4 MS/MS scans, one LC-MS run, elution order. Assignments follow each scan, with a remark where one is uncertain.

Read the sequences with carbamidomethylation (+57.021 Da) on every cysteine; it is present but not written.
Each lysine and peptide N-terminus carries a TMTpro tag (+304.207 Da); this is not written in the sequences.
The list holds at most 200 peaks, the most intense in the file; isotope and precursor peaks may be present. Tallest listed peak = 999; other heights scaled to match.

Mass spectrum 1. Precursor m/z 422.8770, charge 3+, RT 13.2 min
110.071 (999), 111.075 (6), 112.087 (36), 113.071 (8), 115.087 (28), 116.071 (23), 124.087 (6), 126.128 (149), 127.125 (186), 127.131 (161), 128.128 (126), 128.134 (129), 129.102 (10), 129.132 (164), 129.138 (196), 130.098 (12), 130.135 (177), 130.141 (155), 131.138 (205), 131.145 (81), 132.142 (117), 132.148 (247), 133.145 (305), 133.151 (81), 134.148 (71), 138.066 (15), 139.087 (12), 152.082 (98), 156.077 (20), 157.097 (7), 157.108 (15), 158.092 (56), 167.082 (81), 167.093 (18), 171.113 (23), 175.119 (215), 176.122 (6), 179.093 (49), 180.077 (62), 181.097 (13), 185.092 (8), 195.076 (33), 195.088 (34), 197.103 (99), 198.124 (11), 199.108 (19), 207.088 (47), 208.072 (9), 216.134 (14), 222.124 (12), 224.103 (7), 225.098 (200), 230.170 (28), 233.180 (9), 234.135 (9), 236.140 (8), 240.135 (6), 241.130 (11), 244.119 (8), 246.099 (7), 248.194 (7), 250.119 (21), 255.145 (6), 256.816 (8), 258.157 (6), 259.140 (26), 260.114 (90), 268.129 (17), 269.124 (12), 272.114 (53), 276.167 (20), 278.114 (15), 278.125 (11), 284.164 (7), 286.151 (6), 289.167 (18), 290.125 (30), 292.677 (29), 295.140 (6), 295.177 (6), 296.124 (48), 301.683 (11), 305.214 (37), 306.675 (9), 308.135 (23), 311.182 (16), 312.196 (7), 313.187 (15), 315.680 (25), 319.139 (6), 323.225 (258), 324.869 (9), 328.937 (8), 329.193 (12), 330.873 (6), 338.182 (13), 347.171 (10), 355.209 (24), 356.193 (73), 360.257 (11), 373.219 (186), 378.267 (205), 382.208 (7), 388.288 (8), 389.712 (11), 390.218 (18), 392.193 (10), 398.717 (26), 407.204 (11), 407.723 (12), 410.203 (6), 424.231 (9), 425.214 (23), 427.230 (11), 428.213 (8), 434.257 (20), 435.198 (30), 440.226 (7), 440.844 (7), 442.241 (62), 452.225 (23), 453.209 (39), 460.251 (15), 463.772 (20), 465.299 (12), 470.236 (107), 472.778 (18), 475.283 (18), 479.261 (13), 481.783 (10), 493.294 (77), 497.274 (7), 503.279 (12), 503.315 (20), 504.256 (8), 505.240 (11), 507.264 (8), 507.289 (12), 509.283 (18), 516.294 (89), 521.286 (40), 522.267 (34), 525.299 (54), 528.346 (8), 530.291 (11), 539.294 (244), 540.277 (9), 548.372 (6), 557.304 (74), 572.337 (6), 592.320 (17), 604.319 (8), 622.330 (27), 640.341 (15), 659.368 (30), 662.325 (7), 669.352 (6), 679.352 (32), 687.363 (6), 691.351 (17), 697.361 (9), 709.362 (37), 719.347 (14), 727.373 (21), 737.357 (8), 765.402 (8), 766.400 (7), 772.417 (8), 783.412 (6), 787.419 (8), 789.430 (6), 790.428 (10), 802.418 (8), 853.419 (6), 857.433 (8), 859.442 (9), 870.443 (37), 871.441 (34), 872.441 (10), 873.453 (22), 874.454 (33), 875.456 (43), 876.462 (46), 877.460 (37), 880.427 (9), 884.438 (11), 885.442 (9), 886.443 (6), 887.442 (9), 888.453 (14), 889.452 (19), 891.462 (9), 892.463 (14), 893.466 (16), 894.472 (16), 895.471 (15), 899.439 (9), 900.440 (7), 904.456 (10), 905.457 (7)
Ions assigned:
110.07	immonium H
111.08	immonium H isotope
112.09	immonium R-NH3
126.13	tag reporter
127.13	tag reporter
127.13	tag reporter
128.13	tag reporter
128.13	tag reporter
129.13	tag reporter
129.14	tag reporter
130.14	tag reporter
130.14	tag reporter
131.14	tag reporter
131.15	tag reporter
132.14	tag reporter
132.15	tag reporter
133.15	tag reporter
133.15	tag reporter
134.15	tag reporter
157.11	y(1)-H2O
158.09	y(1)-NH3
175.12	y(1)
176.12	y(1) isotope
258.16	y(2)-H2O
259.14	y(2)-NH3
276.17	y(2)
305.21	intact tag
306.68	b(3)-H2O 2+
315.68	b(3) 2+
319.14	y(5) 2+
355.21	y(3)-H2O
356.19	y(3)-NH3
373.22	y(3)
390.22	prec-H3PO4 3+
398.72	b(5)-H3PO4 2+
442.24	y(4)-H3PO4
539.29	y(5)-H3PO4
640.34	y(6)-H3PO4
727.37	y(7)-H3PO4
893.47	b(6)-H3PO4
894.47	b(6)-H3PO4 isotope
895.47	b(6)-H3PO4 2nd isotope
Call: HSTPS[Phospho]PTR
Estimated probability: 85%
Alternatives: HST[Phospho]PSPTR (10%)
Explained intensity: 56% | Measured neutral mass: 1265.609 Da | Residues whose order the peaks leave open: H1-T3, P4-S5

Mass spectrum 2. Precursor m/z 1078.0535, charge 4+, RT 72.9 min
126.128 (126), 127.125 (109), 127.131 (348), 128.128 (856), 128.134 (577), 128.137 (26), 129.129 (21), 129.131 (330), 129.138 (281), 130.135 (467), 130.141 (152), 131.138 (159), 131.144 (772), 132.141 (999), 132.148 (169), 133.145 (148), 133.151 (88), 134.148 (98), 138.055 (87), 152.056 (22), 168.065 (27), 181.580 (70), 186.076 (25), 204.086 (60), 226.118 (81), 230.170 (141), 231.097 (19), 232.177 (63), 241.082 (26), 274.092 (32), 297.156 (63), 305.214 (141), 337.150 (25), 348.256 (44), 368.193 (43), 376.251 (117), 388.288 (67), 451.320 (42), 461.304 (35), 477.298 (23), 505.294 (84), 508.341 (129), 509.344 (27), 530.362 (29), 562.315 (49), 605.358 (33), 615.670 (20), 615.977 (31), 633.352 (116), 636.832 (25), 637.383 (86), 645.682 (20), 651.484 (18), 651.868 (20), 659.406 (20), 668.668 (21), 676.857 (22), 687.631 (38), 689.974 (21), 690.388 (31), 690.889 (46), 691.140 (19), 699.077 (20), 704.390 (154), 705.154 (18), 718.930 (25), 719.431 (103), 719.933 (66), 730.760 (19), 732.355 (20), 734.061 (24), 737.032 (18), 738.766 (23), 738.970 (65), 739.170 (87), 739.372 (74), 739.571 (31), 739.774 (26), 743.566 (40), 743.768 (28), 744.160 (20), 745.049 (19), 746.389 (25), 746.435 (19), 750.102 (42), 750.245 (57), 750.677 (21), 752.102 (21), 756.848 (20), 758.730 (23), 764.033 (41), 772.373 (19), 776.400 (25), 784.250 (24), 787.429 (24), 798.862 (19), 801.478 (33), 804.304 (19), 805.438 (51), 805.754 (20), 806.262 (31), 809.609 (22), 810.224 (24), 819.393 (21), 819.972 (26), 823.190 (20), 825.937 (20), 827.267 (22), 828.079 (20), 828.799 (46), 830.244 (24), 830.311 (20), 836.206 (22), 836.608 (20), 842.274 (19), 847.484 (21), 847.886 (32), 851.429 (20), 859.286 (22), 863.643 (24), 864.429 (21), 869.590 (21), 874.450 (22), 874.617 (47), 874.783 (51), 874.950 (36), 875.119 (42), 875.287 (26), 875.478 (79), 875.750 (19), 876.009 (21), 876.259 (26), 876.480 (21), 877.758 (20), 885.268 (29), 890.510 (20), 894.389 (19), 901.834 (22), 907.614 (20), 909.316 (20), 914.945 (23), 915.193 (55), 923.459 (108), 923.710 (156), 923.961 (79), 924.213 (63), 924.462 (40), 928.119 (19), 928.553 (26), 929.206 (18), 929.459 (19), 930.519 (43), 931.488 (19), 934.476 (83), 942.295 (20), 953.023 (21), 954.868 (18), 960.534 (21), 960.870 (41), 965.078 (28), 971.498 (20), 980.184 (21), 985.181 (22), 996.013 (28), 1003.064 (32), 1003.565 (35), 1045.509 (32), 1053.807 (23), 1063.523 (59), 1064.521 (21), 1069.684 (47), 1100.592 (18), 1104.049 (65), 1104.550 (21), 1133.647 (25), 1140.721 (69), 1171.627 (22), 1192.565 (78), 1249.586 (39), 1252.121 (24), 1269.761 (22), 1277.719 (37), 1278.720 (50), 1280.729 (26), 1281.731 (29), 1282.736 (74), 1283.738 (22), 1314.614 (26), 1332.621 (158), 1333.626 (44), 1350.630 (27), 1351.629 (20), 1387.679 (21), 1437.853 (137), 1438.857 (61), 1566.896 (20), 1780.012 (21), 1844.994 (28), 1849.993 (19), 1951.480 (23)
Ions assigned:
126.13	tag reporter
127.13	tag reporter
127.13	tag reporter
128.13	tag reporter
128.13	tag reporter
128.14	tag reporter
129.13	tag reporter
129.13	tag reporter
129.14	tag reporter
130.14	tag reporter
130.14	tag reporter
131.14	tag reporter
131.14	tag reporter
132.14	tag reporter
132.15	tag reporter
133.15	tag reporter
133.15	tag reporter
134.15	tag reporter
297.16	int(PQA)
305.21	intact tag
348.26	a(1)
368.19	int(PQAA)
376.25	b(1)
451.32	y(1)
477.30	a(2)
505.29	b(2)
508.34	y(2)
509.34	y(2) isotope
562.32	b(3)
605.36	a(4)
633.35	b(4)
637.38	y(3)
659.41	int(PKE)
704.39	b(5)
719.43	y(8) 2+
719.93	y(8) 2+ isotope
787.43	b(6)-H2O
801.48	int(PAEAK)
805.44	b(6)
890.51	y(12) 2+
930.52	int(PAEAKE)
931.49	b(13)-H2O 2+
934.48	b(7)
996.01	b(14)-H2O 2+
1003.06	y(14) 2+
1003.57	y(14) 2+ isotope
1045.51	b(8)-H2O
1063.52	b(8)
1064.52	b(8) isotope
1069.68	y(4)
1104.05	b(16)-H3PO4 2+
1104.55	b(16)-H3PO4 2+ isotope
1140.72	y(5)
1192.57	b(9)
1249.59	b(10)
1252.12	b(19)-H3PO4 2+
1269.76	y(6)
1332.62	b(11)-H2O
1333.63	b(11)-H2O isotope
1350.63	b(11)
1351.63	b(11) isotope
1387.68	b(22)-H3PO4 2+
1437.85	y(8)
1438.86	y(8) isotope
1566.90	y(9)
1780.01	y(12)
Call: AEGAATEEEGTPKES[Phospho]EPQAAAEPAEAKEGK
Estimated probability: 55%
Alternatives: AEGAATEEEGT[Phospho]PKESEPQAAAEPAEAKEGK (45%)
Measured neutral mass: 4308.185 Da

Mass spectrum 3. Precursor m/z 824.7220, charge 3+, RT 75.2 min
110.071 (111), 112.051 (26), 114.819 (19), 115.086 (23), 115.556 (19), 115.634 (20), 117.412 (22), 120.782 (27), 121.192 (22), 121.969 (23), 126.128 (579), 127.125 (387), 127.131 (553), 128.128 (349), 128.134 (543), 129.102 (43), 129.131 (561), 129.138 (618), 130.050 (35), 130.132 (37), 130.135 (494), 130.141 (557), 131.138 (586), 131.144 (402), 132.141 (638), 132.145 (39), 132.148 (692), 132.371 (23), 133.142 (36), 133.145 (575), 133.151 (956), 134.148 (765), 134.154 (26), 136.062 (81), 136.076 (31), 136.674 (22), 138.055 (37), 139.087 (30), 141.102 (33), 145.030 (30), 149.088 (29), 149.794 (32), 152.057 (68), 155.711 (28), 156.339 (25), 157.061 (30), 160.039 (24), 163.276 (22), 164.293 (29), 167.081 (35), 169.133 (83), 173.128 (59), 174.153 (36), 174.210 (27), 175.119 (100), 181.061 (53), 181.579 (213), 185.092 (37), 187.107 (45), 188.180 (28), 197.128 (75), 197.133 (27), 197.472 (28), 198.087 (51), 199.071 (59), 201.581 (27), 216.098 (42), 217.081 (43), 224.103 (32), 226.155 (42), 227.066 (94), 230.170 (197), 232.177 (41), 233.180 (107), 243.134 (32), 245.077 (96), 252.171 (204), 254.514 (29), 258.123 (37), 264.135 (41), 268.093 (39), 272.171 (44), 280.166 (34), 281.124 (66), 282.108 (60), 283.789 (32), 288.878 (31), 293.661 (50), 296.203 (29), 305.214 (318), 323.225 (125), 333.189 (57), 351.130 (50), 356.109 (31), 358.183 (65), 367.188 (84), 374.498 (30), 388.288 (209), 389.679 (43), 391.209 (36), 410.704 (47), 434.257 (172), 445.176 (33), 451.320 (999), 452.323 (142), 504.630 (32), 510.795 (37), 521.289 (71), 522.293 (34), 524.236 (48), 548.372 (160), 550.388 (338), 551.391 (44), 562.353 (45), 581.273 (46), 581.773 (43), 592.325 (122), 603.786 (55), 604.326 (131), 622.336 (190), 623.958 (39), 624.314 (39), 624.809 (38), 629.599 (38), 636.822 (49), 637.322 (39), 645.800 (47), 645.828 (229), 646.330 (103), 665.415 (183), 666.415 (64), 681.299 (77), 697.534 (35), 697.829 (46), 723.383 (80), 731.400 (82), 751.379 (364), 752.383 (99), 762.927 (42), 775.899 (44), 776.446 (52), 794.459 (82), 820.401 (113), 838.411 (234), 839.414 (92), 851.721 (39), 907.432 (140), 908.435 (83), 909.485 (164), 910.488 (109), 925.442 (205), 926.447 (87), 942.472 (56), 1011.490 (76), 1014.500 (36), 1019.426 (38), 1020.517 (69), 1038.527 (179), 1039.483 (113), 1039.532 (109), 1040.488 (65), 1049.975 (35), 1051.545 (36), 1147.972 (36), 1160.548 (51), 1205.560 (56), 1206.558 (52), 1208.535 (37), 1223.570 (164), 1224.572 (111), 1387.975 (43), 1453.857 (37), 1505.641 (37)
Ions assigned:
126.13	tag reporter
127.13	tag reporter
127.13	tag reporter
128.13	tag reporter
128.13	tag reporter
129.13	tag reporter
129.14	tag reporter
130.13	tag reporter
130.14	tag reporter
130.14	tag reporter
131.14	tag reporter
131.14	tag reporter
132.14	tag reporter
132.15	tag reporter
132.15	tag reporter
133.14	tag reporter
133.15	tag reporter
133.15	tag reporter
134.15	tag reporter
134.15	tag reporter
199.07	int(ES-H2O)
217.08	int(ES)
227.07	int(ED-H2O)
243.13	int(IE)
245.08	int(ED)
305.21	intact tag
434.26	b(1)
451.32	y(1)
452.32	y(1) isotope
521.29	b(2)
522.29	b(2) isotope
550.39	y(2)
551.39	y(2) isotope
604.33	b(3)-H2O
622.34	b(3)
665.42	y(3)
666.42	y(3) isotope
723.38	a(4)
751.38	b(4)
752.38	b(4) isotope
776.45	y(4)-H2O
794.46	y(4)
820.40	b(5)-H2O
838.41	b(5)
839.41	b(5) isotope
907.43	b(6)-H2O
908.44	b(6)-H2O isotope
909.49	y(5)
910.49	y(5) isotope
925.44	b(6)
926.45	b(6) isotope
1011.49	a(7)
1020.52	y(6)-H2O
1038.53	y(6)
1039.48	b(7)
1039.53	y(6) isotope
1040.49	b(7) isotope
1223.57	b(9)-H3PO4
1224.57	b(9)-H3PO4 isotope
Call: ESTESSNT[Phospho]TIEDEDVK
Estimated probability: 70%
Alternatives: ESTESSNTT[Phospho]IEDEDVK (30%)
Measured neutral mass: 2471.144 Da

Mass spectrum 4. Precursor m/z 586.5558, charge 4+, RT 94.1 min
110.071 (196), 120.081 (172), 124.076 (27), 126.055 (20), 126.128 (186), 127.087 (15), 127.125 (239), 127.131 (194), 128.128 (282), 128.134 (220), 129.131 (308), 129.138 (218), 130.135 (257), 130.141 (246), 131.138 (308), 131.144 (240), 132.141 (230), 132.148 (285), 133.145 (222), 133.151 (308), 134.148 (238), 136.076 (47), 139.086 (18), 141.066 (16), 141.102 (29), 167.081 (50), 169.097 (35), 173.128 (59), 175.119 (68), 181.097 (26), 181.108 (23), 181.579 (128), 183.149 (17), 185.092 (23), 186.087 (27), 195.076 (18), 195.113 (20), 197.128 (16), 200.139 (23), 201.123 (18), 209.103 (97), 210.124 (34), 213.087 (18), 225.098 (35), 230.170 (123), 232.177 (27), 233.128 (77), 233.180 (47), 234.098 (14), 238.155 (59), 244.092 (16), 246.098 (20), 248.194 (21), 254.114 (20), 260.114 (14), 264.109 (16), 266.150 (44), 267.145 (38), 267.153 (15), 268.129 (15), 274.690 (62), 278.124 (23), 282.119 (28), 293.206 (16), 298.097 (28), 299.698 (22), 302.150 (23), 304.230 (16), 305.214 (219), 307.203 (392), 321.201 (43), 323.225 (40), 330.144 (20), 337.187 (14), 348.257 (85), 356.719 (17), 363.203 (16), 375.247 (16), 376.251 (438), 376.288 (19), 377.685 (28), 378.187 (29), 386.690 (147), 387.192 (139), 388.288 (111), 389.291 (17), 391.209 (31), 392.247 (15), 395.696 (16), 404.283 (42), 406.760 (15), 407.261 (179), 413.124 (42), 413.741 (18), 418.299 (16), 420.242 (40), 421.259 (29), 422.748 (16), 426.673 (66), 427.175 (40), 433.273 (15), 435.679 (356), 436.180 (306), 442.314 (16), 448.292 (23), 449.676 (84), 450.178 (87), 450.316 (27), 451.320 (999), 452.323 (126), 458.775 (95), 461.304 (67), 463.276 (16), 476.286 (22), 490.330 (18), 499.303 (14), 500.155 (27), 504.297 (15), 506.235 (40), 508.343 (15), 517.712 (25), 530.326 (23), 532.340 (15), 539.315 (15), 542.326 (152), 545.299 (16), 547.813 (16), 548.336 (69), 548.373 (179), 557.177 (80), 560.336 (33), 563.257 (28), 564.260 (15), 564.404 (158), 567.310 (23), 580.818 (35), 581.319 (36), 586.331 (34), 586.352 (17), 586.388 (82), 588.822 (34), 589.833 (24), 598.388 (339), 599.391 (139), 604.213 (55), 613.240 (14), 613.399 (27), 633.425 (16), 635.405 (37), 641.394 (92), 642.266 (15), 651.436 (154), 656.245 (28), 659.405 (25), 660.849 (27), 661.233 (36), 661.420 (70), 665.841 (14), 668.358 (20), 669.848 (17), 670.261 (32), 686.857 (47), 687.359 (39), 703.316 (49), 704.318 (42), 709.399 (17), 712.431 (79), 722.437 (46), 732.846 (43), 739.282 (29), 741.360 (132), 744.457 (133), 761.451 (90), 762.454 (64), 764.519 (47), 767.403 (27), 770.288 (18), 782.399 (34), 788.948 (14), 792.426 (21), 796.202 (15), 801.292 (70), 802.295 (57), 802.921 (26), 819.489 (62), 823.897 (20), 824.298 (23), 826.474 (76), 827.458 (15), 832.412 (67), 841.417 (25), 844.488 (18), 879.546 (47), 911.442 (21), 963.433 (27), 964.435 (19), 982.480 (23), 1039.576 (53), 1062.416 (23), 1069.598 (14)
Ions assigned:
110.07	immonium H
126.13	tag reporter
127.13	tag reporter
127.13	tag reporter
128.13	tag reporter
128.13	tag reporter
129.13	tag reporter
129.14	tag reporter
130.14	tag reporter
130.14	tag reporter
131.14	tag reporter
131.14	tag reporter
132.14	tag reporter
132.15	tag reporter
133.15	tag reporter
133.15	tag reporter
134.15	tag reporter
264.11	int(GSH-H2O)
282.12	int(GSH)
305.21	intact tag
348.26	a(1)
376.25	b(1)
413.12	int(HCD)
451.32	y(1)
452.32	y(1) isotope
500.16	int(SHCD)
542.33	b(3)-H3PO4
564.40	y(2)
588.82	y(7) 2+
633.43	y(3)-H2O
641.39	b(4)-H3PO4
651.44	y(3)
660.85	y(9) 2+
712.43	b(5)-H3PO4
741.36	b(12)-H3PO4 2+
764.52	y(4)
767.40	y(11) 2+
802.92	y(12) 2+
826.47	b(6)-H3PO4
841.42	b(14)-H3PO4 2+
879.55	y(5)
1039.58	y(6)
1069.60	b(9)-H3PO4
Call: APS[Phospho]VANVGSHCDLSLK
Estimated probability: 99%
Explained intensity: 50% | Measured neutral mass: 2342.194 Da | Residues whose order the peaks leave open: P2-V4, N6-V7, G8-S9

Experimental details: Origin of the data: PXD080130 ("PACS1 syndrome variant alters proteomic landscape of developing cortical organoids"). The sample was taken from Homo sapiens. Digestion of the proteins employed trypsin. Mass spectrometer: Orbitrap Fusion Lumos. Fragmentation method: HCD.